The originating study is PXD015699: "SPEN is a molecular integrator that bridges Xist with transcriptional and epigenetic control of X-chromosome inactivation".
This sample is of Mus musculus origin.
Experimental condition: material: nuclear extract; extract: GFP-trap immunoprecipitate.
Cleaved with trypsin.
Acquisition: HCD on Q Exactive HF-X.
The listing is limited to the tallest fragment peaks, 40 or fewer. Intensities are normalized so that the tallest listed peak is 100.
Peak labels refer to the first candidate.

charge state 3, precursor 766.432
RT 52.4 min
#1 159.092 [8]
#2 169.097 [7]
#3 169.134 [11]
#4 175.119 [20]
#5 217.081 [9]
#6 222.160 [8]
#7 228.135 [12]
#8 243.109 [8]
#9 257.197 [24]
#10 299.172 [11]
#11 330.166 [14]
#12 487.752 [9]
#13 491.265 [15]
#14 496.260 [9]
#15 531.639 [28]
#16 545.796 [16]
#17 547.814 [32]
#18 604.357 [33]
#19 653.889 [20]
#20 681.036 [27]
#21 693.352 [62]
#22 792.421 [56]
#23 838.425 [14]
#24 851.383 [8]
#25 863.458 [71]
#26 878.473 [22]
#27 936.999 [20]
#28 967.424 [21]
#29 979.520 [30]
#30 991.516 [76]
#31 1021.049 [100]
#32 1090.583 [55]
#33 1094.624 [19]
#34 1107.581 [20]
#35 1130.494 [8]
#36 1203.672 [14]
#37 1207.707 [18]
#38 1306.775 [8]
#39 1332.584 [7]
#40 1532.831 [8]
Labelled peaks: 175.119 (y1) | 693.352 (y6) | 792.421 (y7) | 863.458 (y8) | 991.516 (y9) | 496.260 (y9^2+) | 1090.583 (y10) | 545.796 (y10^2+) | 1203.672 (y11) | 1532.831 (y14) | 936.999 (y18^2+) | 1021.049 (y20^2+) | 681.036 (y20^3+) | 257.197 (b2) | 1094.624 (b11) | 547.814 (b11^2+) | 1207.707 (b12) | 604.357 (b12^2+) | 1306.775 (b13) | 653.889 (b13^2+) | 487.752 (y9-NH3^2+) | 169.097 (int. PA) | 217.081 (int. SE) | 228.135 (int. VQ) | 330.166 (int. SEL)
Peptide: KKPAGPSVSELIVQAVSSSKER
Confidence: 99%
Mods: none; Calculated mass: 2296.2751 Da; Matched intensity: 77%; Source protein: Histone H1.1 (H1-1, P43275); Organism: Mus musculus; Observed mass: 2296.274 Da; Residues whose order the peaks leave open: P3-A4, G5-V8, S9-L11, S17-E21
Looks chimeric with: AINQQTGAFVEISR (2+), giving 299.172 (b3) | 878.473 (y8) | 979.520 (y9) | 1107.581 (y10)